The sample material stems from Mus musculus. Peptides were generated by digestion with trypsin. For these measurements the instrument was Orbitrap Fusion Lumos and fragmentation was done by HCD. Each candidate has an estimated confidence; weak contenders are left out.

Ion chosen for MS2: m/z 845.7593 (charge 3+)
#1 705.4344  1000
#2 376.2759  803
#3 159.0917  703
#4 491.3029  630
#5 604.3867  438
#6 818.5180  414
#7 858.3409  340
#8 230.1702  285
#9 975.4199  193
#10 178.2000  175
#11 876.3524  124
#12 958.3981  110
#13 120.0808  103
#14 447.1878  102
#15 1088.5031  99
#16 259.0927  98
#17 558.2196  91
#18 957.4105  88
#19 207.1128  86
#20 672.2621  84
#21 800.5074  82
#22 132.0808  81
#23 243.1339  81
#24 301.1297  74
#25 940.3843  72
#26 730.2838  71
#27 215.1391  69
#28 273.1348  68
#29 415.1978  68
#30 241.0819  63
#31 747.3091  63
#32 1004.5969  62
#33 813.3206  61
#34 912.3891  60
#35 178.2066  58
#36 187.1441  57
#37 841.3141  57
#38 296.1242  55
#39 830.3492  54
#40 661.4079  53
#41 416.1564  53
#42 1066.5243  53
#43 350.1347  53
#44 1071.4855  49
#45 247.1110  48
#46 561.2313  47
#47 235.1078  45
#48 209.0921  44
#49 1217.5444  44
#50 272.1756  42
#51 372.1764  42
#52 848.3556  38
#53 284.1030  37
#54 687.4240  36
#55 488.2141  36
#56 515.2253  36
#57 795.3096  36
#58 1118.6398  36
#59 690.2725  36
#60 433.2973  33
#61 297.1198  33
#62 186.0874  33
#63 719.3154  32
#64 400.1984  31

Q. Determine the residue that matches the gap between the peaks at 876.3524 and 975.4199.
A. The two peaks differ by 99.0675; this matches valine (V), residue mass 99.0684.

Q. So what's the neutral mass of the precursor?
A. From (m/z − 1.00728) × 3 we get 2534.256 Da.

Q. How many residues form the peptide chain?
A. Residue count: 19.

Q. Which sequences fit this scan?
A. EPSFDNWVIEEANWLTLDK[TMT6plex]
Chance of being right: 99%

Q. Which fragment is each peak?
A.
mz,ion
120.08,immonium F
159.09,immonium W
186.09,internal AN
187.14,internal LT-28
207.11,internal SF-28
209.09,b2-18
215.14,internal LT
230.17,whole tag
235.11,internal SF
241.08,internal EE-18
243.13,internal IE
259.09,internal EE
273.13,internal NW-28
296.12,b3-18
301.13,internal NW
350.13,internal SFD
372.18,internal IEE
376.28,y1
400.20,internal NWV
416.16,internal DNW
447.19,internal PSFD
491.30,y2
515.23,internal DNWV
558.22,b5-18
561.23,internal PSFDN
604.39,y3
672.26,b6-18
687.42,y4-18
690.27,b6
705.43,y4
747.31,internal PSFDNW
800.51,y5-18
818.52,y5
848.36,a7
858.34,b7-18
876.35,b7
957.41,b8-18
958.40,b8-17
975.42,b8
1004.60,y6
1071.49,b9-17
1088.50,b9
1118.64,y7
1217.54,b10

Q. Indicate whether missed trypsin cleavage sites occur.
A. Zero.

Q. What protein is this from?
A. Glycine N-methyltransferase (Gnmt, Q9QXF8), residues 105 to 123.

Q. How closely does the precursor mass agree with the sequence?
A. The calculated value is m/z 845.7583, and the resulting error is +1.1 ppm.